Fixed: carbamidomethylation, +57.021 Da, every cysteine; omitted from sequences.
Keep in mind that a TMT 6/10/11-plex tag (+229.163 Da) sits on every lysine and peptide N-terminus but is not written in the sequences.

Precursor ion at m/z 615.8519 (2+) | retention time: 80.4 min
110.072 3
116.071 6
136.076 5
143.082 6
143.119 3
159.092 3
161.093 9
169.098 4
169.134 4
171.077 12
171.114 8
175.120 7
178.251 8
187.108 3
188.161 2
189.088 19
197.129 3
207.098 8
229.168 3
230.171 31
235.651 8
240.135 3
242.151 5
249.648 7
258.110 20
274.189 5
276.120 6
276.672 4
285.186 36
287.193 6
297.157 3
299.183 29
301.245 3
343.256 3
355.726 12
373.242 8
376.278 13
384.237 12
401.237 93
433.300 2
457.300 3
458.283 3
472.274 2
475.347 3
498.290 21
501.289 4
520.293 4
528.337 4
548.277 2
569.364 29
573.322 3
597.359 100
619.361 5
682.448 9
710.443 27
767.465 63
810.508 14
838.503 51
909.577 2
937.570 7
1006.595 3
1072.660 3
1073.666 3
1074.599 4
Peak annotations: 207.098: y_2 +TS; 287.193: b_1 +G; 401.237: b_2 +N; 498.290: b_3 +P; 597.359: b_4 +V; 710.443: b_5 +I; 767.465: b_6 +G; 838.503: b_7 +A; 937.570: b_8 +V; 189.088: y_2-H2O; 276.120: y_3-H2O; 1006.595: b_9-H2O; 373.242: a_2; 569.364: a_4; 682.448: a_5; 810.508: a_7; 909.577: a_8; 143.119: int. IG-CO; 169.098: int. VS-H2O; 169.134: int. PV-CO; 171.114: int. IG; 187.108: int. VS; 197.129: int. PV; 242.151: int. IGA; 230.171: cleaved tag
Rank 1: GNPVIGAVSTS, 99%
PTMs: only the fixed ones; Formula: C50[13C]4H92N13[15N]O18; Precursor mass error: +6.0 ppm; From protein: Putative cell wall binding repeat 2-containing protein (Dhaf_4483, B8FWI6); Position in protein: 936-946; Organism: Desulfitobacterium hafniense; Neutral mass: 1229.689 Da; Residues whose order the peaks leave open: T10-S11

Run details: The biological source of the sample is Desulfitobacterium hafniense DCB-2. The protease used was trypsin. Instrument: Orbitrap Fusion Lumos (fragmentation by HCD).